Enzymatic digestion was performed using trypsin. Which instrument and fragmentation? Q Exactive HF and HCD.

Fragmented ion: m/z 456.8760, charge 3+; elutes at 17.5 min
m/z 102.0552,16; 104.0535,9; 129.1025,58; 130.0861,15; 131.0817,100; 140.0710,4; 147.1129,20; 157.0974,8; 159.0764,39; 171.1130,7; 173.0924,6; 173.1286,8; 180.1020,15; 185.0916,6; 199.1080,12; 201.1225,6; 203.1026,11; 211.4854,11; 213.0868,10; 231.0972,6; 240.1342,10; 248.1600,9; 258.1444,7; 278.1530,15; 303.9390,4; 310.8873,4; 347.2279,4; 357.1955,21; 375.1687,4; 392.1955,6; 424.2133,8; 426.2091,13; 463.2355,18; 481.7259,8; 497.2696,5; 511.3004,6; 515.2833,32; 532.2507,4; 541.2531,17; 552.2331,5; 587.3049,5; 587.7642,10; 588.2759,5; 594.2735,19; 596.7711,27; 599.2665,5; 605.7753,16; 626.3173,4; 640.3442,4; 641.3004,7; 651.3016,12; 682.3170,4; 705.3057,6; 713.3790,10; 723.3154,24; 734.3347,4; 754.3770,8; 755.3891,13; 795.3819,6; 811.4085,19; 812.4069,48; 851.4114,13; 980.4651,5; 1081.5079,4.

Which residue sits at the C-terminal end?
That is lysine (K).

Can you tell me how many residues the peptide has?
Residues: 12.

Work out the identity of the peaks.
102.06 imm E
104.05 imm M
129.10 y1-H2O
130.09 y1-NH3
131.08 a2
147.11 y1
159.08 b2
203.10 int ET-CO
213.09 int ET-H2O
231.10 int ET
240.13 int EK-H2O
258.14 int EK
278.15 y2
375.17 y3-NH3
392.20 y3
426.21 y7++
463.24 y4
481.73 y8-H2O++
532.25 y9-H2O++
541.25 y9++
594.27 y5
596.77 y10-H2O++
605.78 y10++
641.30 y11++
705.31 y6-H2O
723.32 y6
851.41 y7
1081.51 y9

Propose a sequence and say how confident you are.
{"SAETEKEMANMK": "99%"}

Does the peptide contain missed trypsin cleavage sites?
The enzyme failed to cut after K6, giving a count of 1.

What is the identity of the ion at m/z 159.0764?
m/z 159.0764 corresponds to b2, i.e. the first 2 residues (SA), charge 1+.

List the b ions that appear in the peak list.
b2.